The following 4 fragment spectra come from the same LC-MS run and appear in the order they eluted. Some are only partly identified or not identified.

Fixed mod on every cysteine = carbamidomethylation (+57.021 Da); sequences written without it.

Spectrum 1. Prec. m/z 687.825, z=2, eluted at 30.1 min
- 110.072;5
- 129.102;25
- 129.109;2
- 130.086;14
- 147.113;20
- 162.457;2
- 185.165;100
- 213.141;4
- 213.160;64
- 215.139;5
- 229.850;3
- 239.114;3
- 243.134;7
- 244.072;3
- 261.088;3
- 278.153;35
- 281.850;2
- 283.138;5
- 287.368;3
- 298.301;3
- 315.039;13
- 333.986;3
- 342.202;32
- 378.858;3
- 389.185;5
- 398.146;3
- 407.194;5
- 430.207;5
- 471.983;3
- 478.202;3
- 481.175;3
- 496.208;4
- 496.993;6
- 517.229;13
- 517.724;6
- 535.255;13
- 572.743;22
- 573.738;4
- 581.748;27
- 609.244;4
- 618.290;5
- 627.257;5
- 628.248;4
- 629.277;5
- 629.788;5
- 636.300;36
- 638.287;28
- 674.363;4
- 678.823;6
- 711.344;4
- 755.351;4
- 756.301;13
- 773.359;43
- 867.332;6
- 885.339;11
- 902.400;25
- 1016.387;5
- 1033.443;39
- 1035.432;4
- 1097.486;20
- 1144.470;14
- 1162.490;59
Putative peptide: VLEMEHTQQ(+0.98)MK
Est. probability: 95%
Alternatives: none close
Peak annotations: 110.072 is imm. H, 129.102 is y1-H2O, 130.086 is y1-NH3, 147.113 is y1, 185.165 is a2, 213.160 is b2, 215.139 is int LE-CO, 239.114 is int HT, 243.134 is int LE, 261.088 is int EM, 278.153 is y2, 342.202 is b3, 389.185 is y3-H2O, 398.146 is int MEH, 407.194 is y3, 517.229 is y8++, 535.255 is y4, 572.743 is y9-H2O++, 581.748 is y9++, 618.290 is y5-H2O, 629.277 is y10-H2O++, 636.300 is y5, 638.287 is y10++, 678.823 is precursor-H2O++, 755.351 is y6-H2O, 773.359 is y6, 902.400 is y7, 1033.443 is y8, 1097.486 is b9, 1144.470 is y9-H2O, 1162.490 is y9

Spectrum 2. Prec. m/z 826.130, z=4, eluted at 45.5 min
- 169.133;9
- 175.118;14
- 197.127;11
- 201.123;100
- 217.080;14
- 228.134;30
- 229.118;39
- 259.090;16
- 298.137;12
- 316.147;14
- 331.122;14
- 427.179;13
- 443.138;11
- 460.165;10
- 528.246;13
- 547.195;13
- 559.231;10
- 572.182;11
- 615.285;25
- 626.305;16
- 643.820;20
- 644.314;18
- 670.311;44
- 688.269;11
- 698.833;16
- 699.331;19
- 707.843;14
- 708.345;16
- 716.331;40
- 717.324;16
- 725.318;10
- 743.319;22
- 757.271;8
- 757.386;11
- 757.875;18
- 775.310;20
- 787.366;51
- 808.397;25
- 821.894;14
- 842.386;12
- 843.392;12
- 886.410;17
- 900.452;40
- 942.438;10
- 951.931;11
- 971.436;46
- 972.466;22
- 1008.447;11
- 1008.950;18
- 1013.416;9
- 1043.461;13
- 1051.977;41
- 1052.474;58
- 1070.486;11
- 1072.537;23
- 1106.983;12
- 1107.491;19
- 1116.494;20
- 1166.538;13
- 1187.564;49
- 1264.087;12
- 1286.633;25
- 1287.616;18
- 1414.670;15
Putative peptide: DISEGGESPVVQ(+0.98)SDEEEVQVDTALATSHTDR
Est. probability: 60%
Alternatives: DISEGGESPVVQSDEEEVQVDTALATSHTDR at M+1 30%; DISEGGESPVVQSDEEEVQ(+0.98)VDTALATSHTDR 10%
Peak annotations (best match): 169.133 is int PV-CO, 175.118 is y1, 197.127 is int PV, 201.123 is a2, 217.080 is int SE, 228.134 is int VQ, 229.118 is b2, 259.090 is int EE, 298.137 is b3-H2O, 316.147 is b3, 331.122 is int SEGG, 427.179 is b4-H2O, 528.246 is y4, 559.231 is b6, 615.285 is y5, 643.820 is y12++, 688.269 is b7, 698.833 is y13-H2O++, 699.331 is y13-NH3++, 707.843 is y13++, 708.345 is y13++ isotope, 716.331 is y6, 757.386 is y14++, 775.310 is b8, 787.366 is y7, 821.894 is y15++, 886.410 is y16++, 900.452 is y8, 942.438 is y17-NH3++, 971.436 is b10, 1008.447 is y18++, 1008.950 is y18++ isotope, 1043.461 is y19-NH3++, 1051.977 is y19++, 1052.474 is b11-H2O, 1070.486 is b11, 1072.537 is y10, 1107.491 is y20-H2O++, 1116.494 is y20++, 1187.564 is y11, 1264.087 is y23++, 1286.633 is y12, 1414.670 is y13

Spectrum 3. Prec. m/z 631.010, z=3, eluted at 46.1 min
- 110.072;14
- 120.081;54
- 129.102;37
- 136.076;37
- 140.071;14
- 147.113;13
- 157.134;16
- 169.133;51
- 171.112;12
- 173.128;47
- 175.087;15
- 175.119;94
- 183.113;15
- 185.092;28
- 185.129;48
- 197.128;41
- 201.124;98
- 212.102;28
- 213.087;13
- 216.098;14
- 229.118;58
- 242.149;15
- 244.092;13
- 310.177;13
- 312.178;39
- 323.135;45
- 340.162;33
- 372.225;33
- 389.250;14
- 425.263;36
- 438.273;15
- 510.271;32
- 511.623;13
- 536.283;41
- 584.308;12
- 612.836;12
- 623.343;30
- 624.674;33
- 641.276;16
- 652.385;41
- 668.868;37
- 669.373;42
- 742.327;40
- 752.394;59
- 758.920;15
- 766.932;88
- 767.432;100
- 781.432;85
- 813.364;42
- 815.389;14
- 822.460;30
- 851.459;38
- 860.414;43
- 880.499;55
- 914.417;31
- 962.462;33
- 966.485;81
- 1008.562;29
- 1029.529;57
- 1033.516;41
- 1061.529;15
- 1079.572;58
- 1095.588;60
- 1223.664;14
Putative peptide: QTQPVLQSQVENLLHR at M+1
Est. probability: 90%
Alternatives: none close
Peak annotations: 110.072 is imm. H, 175.119 is y1, 212.102 is b2-H2O, 213.087 is b2-NH3, 312.178 is y2, 340.162 is b3-H2O, 425.263 is y3, 438.273 is int QPVL, 511.623 is y13+++, 536.283 is b5-H2O, 624.674 is precursor-H2O+++, 652.385 is y5, 668.868 is y11++, 669.373 is y11++ isotope, 766.932 is y13++, 767.432 is y13++ isotope, 781.432 is y6, 880.499 is y7, 1008.562 is y8, 1095.588 is y9

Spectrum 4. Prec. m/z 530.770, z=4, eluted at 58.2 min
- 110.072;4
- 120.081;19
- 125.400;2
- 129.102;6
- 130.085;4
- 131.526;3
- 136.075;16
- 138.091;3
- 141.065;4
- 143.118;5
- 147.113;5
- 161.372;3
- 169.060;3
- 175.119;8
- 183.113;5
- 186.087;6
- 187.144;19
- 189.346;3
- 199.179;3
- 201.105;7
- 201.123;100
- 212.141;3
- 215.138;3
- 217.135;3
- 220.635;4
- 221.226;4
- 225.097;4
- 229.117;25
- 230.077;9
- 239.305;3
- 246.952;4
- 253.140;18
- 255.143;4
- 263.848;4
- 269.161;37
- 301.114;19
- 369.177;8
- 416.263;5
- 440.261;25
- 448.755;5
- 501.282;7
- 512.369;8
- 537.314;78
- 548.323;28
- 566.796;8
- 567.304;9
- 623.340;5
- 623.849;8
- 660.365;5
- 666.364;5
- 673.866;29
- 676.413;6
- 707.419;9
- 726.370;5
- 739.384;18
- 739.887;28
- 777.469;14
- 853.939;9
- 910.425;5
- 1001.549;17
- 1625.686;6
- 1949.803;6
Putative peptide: DLAN(+0.98)DIMTLMSHTKPYIR
Est. probability: 90%
Alternatives: DLANDIMTLMSHTKPYIR at M+1 5%
Peak annotations (best match): 110.072 is imm. H, 136.075 is imm. Y, 175.119 is y1, 201.123 is a2, 229.117 is b2, 448.755 is y7-H2O++, 501.282 is y8++, 548.323 is y4, 566.796 is y9++, 623.340 is y10++, 673.866 is y11++, 676.413 is y5, 739.384 is y12++, 739.887 is y12++ isotope, 777.469 is y6, 1001.549 is y8

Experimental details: The analysed material came from Homo sapiens. Proteolytic enzyme: trypsin. MS2 fragmentation method: HCD.